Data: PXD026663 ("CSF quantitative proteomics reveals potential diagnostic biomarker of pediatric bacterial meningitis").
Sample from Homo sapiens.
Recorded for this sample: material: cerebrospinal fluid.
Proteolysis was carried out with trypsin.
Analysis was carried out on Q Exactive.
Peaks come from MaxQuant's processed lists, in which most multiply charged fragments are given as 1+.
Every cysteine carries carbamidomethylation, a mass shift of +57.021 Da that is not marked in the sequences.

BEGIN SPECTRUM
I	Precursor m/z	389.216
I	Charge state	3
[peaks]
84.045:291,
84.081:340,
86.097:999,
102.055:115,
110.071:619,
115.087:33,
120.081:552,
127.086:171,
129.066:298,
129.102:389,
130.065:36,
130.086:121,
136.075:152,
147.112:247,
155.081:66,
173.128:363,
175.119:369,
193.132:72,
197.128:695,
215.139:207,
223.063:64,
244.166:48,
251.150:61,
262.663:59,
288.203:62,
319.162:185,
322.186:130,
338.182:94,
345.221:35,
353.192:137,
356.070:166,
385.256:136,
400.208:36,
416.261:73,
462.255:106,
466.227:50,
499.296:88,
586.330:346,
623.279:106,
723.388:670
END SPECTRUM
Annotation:
imm(E-H2O)	84.045
imm(L/I)	86.097
a1	102.055
imm(H)	110.071
y1	175.119
y3(2+)	193.132
a2	215.139
int IH	251.150
y2	288.203
int SIH	338.182
y6-H2O(2+)	353.192
y3	385.256
y8(2+)	462.255
y4	499.296
y5	586.330
y6	723.388
Peptide call: EISIHSNPLR
ID confidence: tentative, 50%
Competing matches: EISIHSNPIR [tentative, 50%]
Observed mass: 1164.626 Da